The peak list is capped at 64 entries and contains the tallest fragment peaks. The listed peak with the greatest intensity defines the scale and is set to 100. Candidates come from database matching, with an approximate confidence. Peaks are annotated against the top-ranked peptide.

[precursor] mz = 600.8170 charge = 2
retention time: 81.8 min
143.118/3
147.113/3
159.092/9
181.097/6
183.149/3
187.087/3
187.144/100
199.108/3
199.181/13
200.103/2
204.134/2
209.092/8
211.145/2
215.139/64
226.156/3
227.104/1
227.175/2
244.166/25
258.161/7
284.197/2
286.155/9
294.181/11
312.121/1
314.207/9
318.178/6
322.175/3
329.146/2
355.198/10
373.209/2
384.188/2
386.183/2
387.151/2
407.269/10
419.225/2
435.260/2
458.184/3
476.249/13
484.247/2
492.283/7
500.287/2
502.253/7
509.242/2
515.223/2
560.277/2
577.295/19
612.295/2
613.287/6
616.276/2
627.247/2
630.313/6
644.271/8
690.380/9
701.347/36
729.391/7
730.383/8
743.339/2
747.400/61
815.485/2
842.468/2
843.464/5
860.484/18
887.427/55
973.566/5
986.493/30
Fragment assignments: 147.11: y1, 244.17: y2, 373.21: y3, 502.25: y4, 630.31: y5, 701.35: y6, 887.43: y7, 986.49: y8, 215.14: b2, 314.21: b3, 500.29: b4, 226.16: y2-18, 355.20: y3-18, 612.30: y5-18, 613.29: y5-17, 187.14: a2, 200.10: AQ internal, 258.16: VW-28 internal, 286.16: VW internal, 329.15: AQE internal, 386.18: WAQ internal, 387.15: QEE internal, 515.22: WAQE internal, 159.09: imm W
Putative IDs:
- TLVWAQEEPK	confident
Modified residues: none
Elemental formula: C55H85N13O17
Residues whose order the peaks leave open: T1-L2
Likely interfering peptide: EPIIGLTGTNGK (2+), giving 204.13: y2, 227.10: b2, 318.18: y3, 419.23: y4, 476.25: y5, 577.30: y6, 690.38: y7, 747.40: y8, 860.48: y9, 973.57: y10

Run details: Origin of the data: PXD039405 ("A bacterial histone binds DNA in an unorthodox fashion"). The sample: organism: Bdellovibrio bacteriovorus; material: cells; extract: whole cell extract; method: Q Exactive, HCD, 120 min gradient. Protein cleavage by trypsin. Fragmentation = HCD.